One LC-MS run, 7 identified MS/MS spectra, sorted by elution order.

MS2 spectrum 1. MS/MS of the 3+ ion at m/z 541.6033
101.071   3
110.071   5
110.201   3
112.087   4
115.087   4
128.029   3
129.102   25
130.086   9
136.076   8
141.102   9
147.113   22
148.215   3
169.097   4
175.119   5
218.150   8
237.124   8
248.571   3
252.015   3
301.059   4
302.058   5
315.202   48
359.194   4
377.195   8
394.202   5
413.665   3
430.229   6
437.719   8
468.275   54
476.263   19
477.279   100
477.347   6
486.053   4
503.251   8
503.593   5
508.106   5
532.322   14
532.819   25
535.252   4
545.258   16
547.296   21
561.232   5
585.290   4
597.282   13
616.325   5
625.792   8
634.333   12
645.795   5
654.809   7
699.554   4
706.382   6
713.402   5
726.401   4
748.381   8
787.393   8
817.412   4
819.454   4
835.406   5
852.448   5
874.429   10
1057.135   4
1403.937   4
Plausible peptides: {"RGYVASNSK(+114.04)DDPAK with an M+1 precursor": 0.99}
Elemental formula: C67H108N22O25
Monoisotopic mass: 1620.7856 Da
Peak identities: y1 147.113; y2 218.150; y3 315.202; y4 430.229; y5 545.258; y6 787.393; y6(2+) 394.202; y7 874.429; y7(2+) 437.719; b3 377.195; b4 476.263; b5 547.296; b6 634.333; b7 748.381; b8 835.406; y1-H2O 129.102; y1-NH3 130.086; b6-H2O 616.325; b11-NH3(2+) 645.795; Imm-R-NH3 112.087; Imm-Y 136.076

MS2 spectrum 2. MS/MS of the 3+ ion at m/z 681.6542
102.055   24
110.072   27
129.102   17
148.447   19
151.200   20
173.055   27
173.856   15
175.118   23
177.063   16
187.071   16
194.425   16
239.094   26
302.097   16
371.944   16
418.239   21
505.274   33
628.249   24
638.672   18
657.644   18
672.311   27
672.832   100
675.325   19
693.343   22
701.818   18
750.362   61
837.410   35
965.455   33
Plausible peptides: {"DGEGTSVK(+114.04)STGASGSTSGSVR with an M+2 precursor": 0.90}
Elemental formula: C78H133N27O37
Monoisotopic mass: 2039.9356 Da
Peak identities: y1 175.118; y4 418.239; y5 505.274; y7 693.343; y8 750.362; y9 837.410; y11 965.455; b2 173.055; b3 302.097; b7-H2O 628.249; internal GE 187.071; Imm-E 102.055

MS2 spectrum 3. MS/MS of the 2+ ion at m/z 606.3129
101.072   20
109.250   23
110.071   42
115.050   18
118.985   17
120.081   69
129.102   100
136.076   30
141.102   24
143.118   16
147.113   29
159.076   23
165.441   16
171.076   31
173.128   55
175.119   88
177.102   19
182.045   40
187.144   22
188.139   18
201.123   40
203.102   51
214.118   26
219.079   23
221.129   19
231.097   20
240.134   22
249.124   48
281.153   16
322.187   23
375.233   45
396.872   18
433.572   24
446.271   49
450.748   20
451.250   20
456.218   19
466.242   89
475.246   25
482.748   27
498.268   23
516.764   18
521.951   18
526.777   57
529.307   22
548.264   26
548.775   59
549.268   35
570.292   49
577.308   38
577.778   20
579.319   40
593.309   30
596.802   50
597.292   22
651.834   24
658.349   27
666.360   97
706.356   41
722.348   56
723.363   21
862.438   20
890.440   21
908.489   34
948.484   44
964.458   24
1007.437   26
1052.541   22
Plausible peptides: {"ASGSK(+114.04)SLGSFR with an M+1 precursor": 0.99}
Elemental formula: C50H83N17O18
Monoisotopic mass: 1209.6102 Da
Peak identities: y1 175.119; y2 322.187; y4 466.242; y5 579.319; y6 666.360; y7 908.489; y8(2+) 498.268; y9 1052.541; y9(2+) 526.777; y10(2+) 570.292; b2 159.076; p-H2O(2+) 596.802; p-NH3(2+) 597.292; Imm-F 120.081

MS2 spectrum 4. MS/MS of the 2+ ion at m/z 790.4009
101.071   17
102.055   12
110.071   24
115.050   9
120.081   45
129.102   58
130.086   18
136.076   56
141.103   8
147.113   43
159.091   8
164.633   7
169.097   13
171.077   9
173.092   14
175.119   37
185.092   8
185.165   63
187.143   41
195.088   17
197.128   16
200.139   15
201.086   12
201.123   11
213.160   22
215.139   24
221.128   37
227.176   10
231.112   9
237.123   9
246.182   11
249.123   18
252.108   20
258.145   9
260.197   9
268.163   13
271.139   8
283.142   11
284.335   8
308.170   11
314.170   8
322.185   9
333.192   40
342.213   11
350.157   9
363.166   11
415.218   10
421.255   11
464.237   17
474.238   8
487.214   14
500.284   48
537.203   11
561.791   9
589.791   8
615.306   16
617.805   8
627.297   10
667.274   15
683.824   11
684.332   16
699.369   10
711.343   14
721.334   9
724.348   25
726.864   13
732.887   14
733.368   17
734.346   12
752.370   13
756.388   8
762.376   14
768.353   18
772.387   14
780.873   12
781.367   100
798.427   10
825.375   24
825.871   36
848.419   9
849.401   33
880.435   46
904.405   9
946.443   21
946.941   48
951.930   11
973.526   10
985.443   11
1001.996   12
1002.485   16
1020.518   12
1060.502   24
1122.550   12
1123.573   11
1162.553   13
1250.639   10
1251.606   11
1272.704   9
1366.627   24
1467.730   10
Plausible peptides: {"IVDEK(+114.04)VGPYMWK with an M+1 precursor": 0.99}
Elemental formula: C73H111N17O20S
Monoisotopic mass: 1577.7912 Da
Peak identities: y1 147.113; y2 333.192; y3 464.237; y4 627.297; y5 724.348; y6 781.367; y7 880.435; y8(2+) 561.791; y9 1251.606; y10 1366.627; y10(2+) 683.824; y11(2+) 733.368; b2 213.160; b5 699.369; b6 798.427; y1-H2O 129.102; y1-NH3 130.086; y9-NH3(2+) 617.805; b10-NH3(2+) 615.306; a2 185.165; internal DEK(+114.04) 487.214; Imm-E 102.055; Imm-Y 136.076; Imm-W 159.091; y10(2+) 13C 684.332

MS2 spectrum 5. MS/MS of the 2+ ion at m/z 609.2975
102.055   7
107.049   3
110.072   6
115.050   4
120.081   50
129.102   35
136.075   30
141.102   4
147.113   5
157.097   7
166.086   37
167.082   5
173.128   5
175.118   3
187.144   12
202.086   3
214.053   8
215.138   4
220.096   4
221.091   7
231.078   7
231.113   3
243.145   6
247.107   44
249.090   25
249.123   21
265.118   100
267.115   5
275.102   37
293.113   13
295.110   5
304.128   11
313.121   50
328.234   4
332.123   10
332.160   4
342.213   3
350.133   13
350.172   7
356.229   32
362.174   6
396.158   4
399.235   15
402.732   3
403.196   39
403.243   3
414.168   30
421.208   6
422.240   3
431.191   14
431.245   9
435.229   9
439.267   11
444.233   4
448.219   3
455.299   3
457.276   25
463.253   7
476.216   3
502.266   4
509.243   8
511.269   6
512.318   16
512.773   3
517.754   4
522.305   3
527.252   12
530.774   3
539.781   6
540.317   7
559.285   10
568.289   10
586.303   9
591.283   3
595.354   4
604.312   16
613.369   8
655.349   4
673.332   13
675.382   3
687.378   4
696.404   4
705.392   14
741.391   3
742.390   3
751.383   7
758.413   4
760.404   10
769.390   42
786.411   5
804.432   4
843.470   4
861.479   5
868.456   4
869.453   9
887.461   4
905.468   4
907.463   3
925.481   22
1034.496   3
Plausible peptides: {"EYGVK(+114.04)LTM(+15.99)F": 0.99}
Elemental formula: C55H84N12O17S
Monoisotopic mass: 1216.5798 Da
Peak identities: y1 166.086; y2 313.121; y3 414.168; y4 527.252; y5 769.390; y6 868.456; y7 925.481; b2 293.113; b3 350.133; b6 804.432; b7 905.468; y2-CH4SO 249.123; y2-H2O 295.110; y3-CH4SO 350.172; y3-H2O 396.158; y4-CH4SO 463.253; y4-H2O 509.243; y5-CH4SO 705.392; y5-H2O 751.383; y7-CH4SO 861.479; y7-H2O 907.463; b2-H2O 275.102; b3-H2O 332.123; b4-H2O 431.191; b5-H2O 673.332; b6-H2O 786.411; b7-H2O 887.461; b7-H2O(2+) 444.233; b8-H2O 1034.496; b8-H2O(2+) 517.754; a1 102.055; a2 265.118; internal GV-CO 129.102; internal GV 157.097; internal LT-CO 187.144; internal LT 215.138; internal YG 221.091; internal TM(+15.99)-H2O 231.078; internal TM(+15.99) 249.090; internal K(+114.04)L-CO 328.234; internal VK(+114.04) 342.213; internal K(+114.04)L 356.229; internal LTM(+15.99) 362.174; internal GVK(+114.04) 399.235; internal K(+114.04)LT-H2O 439.267; internal VK(+114.04)L 455.299; internal K(+114.04)LT 457.276; internal GVK(+114.04)L 512.318; internal K(+114.04)LTM(+15.99) 604.312; Imm-F 120.081; Imm-Y 136.075

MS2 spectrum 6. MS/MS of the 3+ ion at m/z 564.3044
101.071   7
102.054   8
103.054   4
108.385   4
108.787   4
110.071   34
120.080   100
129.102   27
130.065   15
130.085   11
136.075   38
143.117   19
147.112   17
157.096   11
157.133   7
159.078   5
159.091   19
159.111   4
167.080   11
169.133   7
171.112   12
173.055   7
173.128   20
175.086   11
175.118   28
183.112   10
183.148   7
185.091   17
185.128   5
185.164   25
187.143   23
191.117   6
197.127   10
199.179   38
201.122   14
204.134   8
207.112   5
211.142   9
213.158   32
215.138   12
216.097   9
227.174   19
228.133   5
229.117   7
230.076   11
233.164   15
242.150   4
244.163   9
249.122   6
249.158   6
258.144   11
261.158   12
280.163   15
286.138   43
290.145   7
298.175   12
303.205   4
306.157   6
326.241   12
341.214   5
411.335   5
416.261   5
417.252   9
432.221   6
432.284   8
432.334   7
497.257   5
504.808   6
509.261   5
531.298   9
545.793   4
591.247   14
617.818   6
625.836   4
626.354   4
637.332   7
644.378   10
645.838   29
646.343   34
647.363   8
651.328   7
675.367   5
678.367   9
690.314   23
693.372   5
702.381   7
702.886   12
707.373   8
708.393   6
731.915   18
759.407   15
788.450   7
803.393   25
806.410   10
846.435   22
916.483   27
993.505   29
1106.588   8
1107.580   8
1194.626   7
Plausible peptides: {"DGLLPSIFSDINK(+114.04)R with an M+2 precursor": 0.99}
Elemental formula: C74H121N21O24
Monoisotopic mass: 1687.8893 Da
Peak identities: y1 175.118; y2 417.252; y3 531.298; y4 644.378; y5 759.407; y6 846.435; y7 993.505; y7(2+) 497.257; y8 1106.588; y10(2+) 645.838; y11(2+) 702.381; b2 173.055; b3 286.138; y10-NH3(2+) 637.332; y11-H2O(2+) 693.372; a3 258.144; internal LPS-H2O 280.163; internal LPS 298.175; Imm-F 120.080; y10(2+) 13C 646.343; y11(2+) 13C 702.886

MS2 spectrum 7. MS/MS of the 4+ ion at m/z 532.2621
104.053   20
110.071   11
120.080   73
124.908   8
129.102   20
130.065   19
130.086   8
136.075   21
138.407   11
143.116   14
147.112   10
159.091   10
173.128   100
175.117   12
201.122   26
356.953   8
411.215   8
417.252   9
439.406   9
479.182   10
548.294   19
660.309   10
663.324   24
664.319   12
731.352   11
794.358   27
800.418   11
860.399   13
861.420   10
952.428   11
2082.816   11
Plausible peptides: {"SLLDHFFAELGTMDMK(+114.04)R with an M+1 precursor": 0.90}
Elemental formula: C93H145N25O28S2
Monoisotopic mass: 2124.0132 Da
Peak identities: y1 175.117; y2 417.252; y3 548.294; y4 663.324; y5 794.358; y7 952.428; b2 201.122; b4-H2O 411.215; a2 173.128; Imm-M 104.053; Imm-H 110.071; Imm-F 120.080

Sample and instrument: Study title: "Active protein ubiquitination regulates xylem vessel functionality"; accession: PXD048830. Sample from Arabidopsis thaliana. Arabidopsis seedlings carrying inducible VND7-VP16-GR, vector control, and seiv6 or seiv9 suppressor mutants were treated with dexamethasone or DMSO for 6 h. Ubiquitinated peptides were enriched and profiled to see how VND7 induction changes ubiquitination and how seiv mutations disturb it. Urea lysis, filter-aided trypsin digestion, K-ε-GG immunoaffinity enrichment of ubiquitinated peptides, label-free; EASY-nLC 1200 C18 115 min gradient, Q Exactive Plus, data-dependent TOP15. Experimental condition: material: seedling; treatment: dexamethasone (DEX); dose: 10 uM; time: 6 h; medium: Murashige and Skoog medium; extract: ubiquitin remnant (K-ε-GG) peptide immunoprecipitation. Cleavage enzyme: trypsin. Acquired on Q Exactive Plus with HCD.